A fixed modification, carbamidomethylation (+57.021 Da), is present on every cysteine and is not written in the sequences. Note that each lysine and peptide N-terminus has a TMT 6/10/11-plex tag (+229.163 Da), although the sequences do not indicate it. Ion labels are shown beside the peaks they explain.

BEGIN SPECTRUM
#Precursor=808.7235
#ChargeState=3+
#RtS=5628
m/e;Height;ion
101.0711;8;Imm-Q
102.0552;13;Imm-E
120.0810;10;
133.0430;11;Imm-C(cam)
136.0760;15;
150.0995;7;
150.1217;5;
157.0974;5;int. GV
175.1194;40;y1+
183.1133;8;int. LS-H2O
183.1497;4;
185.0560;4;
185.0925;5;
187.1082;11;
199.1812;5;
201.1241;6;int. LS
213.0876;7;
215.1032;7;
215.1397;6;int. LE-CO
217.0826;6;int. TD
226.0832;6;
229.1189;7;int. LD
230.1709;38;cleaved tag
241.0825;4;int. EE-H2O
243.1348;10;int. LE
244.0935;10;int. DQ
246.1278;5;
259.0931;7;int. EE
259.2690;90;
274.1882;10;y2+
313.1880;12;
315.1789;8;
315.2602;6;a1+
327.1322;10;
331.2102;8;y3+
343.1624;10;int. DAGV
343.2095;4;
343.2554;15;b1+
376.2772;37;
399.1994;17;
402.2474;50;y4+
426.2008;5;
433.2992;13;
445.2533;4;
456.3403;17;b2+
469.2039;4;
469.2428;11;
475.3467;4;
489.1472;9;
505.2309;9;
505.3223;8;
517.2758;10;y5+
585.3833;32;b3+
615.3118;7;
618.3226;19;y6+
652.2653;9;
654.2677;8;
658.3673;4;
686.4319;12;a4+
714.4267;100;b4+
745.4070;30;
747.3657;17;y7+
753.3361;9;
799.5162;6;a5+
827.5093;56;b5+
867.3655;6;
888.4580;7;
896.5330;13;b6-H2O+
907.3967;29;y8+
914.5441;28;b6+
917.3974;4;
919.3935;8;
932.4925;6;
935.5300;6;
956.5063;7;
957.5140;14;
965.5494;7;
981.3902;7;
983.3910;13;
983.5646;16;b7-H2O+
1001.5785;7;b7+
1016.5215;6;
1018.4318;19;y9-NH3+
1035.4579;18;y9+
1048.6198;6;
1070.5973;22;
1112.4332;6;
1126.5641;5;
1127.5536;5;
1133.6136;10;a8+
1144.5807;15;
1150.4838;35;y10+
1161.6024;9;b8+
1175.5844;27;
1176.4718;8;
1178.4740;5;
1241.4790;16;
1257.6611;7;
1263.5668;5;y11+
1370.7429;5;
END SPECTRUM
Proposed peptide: ILEELSSCLDQCETDAGVR [very high]
Modifications: only the fixed ones
Monoisotopic mass: 2423.1511 Da
Bond coverage: 18 of 18
Taxon: Bacillus subtilis
Measured neutral mass: 2423.149 Da
Residues the ladder does not order: none

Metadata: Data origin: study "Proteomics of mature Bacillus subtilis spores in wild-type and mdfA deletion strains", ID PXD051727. Sample: Bacillus subtilis PY79. Conditions of this sample: strain: PY79; material: mature spores; extract: high pH reversed-phase peptide fraction; fraction: 1. Digest: trypsin. Measurements were performed with Orbitrap Fusion as the instrument.